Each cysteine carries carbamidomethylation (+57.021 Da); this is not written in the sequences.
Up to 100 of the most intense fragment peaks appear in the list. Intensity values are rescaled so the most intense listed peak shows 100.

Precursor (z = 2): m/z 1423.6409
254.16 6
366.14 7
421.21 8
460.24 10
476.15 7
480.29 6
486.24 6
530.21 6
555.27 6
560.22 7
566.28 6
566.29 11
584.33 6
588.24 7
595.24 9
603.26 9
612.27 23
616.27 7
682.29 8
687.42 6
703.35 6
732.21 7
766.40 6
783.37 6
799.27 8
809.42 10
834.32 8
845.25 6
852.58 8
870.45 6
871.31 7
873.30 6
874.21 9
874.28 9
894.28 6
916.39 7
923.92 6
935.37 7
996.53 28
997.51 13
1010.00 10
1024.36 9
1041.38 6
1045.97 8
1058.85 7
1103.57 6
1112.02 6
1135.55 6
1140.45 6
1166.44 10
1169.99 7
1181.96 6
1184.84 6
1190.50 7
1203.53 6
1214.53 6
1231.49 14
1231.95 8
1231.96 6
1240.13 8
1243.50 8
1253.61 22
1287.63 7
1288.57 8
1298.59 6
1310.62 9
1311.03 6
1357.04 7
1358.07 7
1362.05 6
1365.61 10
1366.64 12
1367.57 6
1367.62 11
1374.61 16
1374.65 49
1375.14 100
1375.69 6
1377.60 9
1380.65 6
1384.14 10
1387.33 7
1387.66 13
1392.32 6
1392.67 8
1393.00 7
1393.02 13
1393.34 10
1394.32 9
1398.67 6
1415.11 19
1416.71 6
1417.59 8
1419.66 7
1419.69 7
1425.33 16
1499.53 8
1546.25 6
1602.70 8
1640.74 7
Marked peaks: 1375.14 p-H3PO4++ iso1 | 1374.65 p-H3PO4++ | 996.53 y8 | 612.27 b5 | 1415.11 p-NH3++ | 566.29 y4 | 703.35 y5
Proposed sequence: RPNEDS[+79.9663]DEDEEKGAVVPPVHDIYR
Assignment confidence: low
Competing matches: none
Neutral mass: 2845.267 Da

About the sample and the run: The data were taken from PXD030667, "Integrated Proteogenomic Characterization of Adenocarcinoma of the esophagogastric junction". The sample was taken from Homo sapiens. Enzyme used for proteolysis: trypsin. The instrument used was autoflex.